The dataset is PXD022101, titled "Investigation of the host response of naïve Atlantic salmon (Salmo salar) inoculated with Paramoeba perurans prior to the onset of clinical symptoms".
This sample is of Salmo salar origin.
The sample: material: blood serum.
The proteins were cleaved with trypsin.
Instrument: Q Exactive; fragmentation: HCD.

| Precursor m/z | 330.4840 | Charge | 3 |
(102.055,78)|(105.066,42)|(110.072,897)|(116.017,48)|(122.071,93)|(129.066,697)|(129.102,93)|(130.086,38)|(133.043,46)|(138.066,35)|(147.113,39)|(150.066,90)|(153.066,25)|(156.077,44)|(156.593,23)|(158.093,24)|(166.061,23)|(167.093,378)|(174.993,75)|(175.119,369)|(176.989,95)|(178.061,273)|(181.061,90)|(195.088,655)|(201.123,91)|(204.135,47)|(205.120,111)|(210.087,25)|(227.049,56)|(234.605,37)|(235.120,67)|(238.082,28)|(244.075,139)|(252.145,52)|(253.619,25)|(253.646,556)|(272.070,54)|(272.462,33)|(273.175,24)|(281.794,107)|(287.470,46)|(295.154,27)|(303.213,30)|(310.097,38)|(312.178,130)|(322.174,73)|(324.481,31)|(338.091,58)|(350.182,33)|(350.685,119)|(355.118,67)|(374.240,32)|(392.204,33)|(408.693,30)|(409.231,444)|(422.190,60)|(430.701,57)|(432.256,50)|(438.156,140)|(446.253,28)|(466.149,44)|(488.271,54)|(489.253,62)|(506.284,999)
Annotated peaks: 175.119 y1, 312.178 y2, 156.593 y2++, 409.231 y3, 205.120 y3++, 506.284 y4, 253.646 y4++, 322.174 y5++, 350.685 y6++, 430.701 y7++, 287.470 y7+++, 158.093 y1-NH3, 295.154 y2-NH3, 392.204 y3-NH3, 488.271 y4-H2O, 489.253 y4-NH3, 422.190 y7-NH3++, 272.070 b2-H2O, 466.149 b4-H2O, 102.055 a1, 324.481 precursor-H2O+++, 167.093 internal GH-CO, 195.088 internal GH, 235.120 internal HP, 355.118 internal C[Carbamidomethyl]GH, 110.072 imm. H, 133.043 imm. C(cam)
What it could be:
- EC[Carbamidomethyl]GHPPHR, very high
Modified residues: carbamidomethylation on C2 | Elemental formula: C40H60N16O12S | Mass error: +0.4 ppm | Share of listed intensity explained: 65% | Backbone bonds with an ion: 7 of 7 | Organism: Salmo salar | Precursor neutral mass: 988.430 Da | Order taken from the database: none